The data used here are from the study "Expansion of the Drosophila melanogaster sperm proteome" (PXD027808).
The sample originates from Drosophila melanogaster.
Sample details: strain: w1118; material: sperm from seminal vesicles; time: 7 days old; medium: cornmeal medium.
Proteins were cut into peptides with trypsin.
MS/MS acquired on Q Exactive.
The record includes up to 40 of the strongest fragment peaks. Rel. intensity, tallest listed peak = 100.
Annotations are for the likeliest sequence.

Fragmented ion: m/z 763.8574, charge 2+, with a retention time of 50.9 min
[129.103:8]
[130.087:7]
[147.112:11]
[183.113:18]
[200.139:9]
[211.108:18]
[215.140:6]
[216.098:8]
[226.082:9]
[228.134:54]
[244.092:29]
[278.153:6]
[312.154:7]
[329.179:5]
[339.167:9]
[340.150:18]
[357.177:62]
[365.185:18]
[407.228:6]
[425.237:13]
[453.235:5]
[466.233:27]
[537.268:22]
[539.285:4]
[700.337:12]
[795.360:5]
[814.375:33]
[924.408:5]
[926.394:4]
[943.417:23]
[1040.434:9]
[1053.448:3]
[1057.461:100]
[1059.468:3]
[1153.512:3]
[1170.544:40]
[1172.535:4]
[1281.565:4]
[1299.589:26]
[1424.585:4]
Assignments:
m/z 147.112: y1
m/z 278.153: y2
m/z 365.185: y3
m/z 466.233: y4
m/z 537.268: y5
m/z 700.337: y6
m/z 814.375: y7
m/z 943.417: y8
m/z 1057.461: y9
m/z 1170.544: y10
m/z 1299.589: y11
m/z 228.134: b2
m/z 357.177: b3
m/z 129.103: y1-H2O
m/z 130.087: y1-NH3
m/z 926.394: y8-NH3
m/z 1040.434: y9-NH3
m/z 1153.512: y10-NH3
m/z 1281.565: y11-H2O
m/z 211.108: b2-NH3
m/z 339.167: b3-H2O
m/z 340.150: b3-NH3
m/z 453.235: b4-NH3
m/z 200.139: a2
m/z 329.179: a3
m/z 216.098: internal NE-CO
m/z 226.082: internal NE-H2O
m/z 244.092: internal NE
Putative IDs:
1) LNELNENYATSMK: secure, 99%
Mods: none; Calculated mass: 1525.7083 Da; Error: -5.2 ppm; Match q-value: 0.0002; Precursor neutral mass: 1525.700 Da; Stretches of unproven order: L1-N2